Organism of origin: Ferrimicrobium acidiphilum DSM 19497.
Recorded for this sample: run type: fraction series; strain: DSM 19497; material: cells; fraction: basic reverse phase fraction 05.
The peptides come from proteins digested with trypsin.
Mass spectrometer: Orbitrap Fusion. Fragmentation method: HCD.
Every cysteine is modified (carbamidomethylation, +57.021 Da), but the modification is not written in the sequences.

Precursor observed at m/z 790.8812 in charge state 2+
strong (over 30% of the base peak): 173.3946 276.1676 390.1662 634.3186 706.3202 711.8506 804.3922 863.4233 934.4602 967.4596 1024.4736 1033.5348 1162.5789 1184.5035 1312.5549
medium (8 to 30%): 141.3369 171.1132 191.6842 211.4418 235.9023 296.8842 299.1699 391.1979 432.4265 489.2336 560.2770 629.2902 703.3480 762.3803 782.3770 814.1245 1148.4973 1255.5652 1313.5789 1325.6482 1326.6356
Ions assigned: 171.1132: internal VA, 276.1676: y2, 390.1662: internal PYE, 391.1979: y3, 489.2336: internal PYEV, 560.2770: y5-NH3, 629.2902: b6-H2O, 634.3186: y6, 703.3480: y13-NH3++, 711.8506: y13++, 762.3803: y7, 782.3770: precursor-NH3++, 863.4233: y8, 934.4602: y9, 1033.5348: y10, 1162.5789: y11, 1325.6482: y12
Plausible peptides:
1. GTPYEVATQGSVN(deam)TR	99%
Modifications: deamidation on N13 | Elemental formula: C66H105N19O26 | Theoretical neutral mass: 1579.7478 Da | Precursor error: +0.0 ppm | Share of listed intensity explained: 53% | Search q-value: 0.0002 | Protein: 3-isopropylmalate dehydrogenase (leuB, A0A0D8FWL2) | Neutral mass: 1579.748 Da